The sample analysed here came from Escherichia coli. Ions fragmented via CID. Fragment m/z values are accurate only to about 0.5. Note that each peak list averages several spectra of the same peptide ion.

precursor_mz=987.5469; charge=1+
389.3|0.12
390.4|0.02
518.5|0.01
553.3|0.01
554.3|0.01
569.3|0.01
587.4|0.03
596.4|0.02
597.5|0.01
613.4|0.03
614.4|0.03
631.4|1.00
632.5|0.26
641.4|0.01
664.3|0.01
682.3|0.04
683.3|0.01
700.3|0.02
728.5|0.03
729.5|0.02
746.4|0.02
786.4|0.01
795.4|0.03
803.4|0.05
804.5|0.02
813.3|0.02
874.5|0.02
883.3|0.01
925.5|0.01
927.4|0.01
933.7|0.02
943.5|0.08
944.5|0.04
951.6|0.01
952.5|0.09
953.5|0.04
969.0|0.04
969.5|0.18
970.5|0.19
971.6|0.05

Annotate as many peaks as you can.
- 389.3: y3
- 631.4: y5
- 746.4: y6
- 803.4: y7
- 682.3: b7-H2O
- 795.4: b8-H2O
- 969.5: parent-H2O
- 970.5: parent-NH3
- 390.4: y3 isotope
- 632.5: y5 isotope
- 683.3: b7-H2O isotope
- 804.5: y7 isotope

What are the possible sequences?
LAGDLETLR
Match probability: 0.99

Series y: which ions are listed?
y3, y5, y6 and y7.

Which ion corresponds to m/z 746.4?
That's y6 at m/z 746.4, in other words the last 6 residues (DLETLR), charge 1+.

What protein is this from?
Outer membrane protein assembly factor BamA (bamA, P0A940), residues 219 to 227.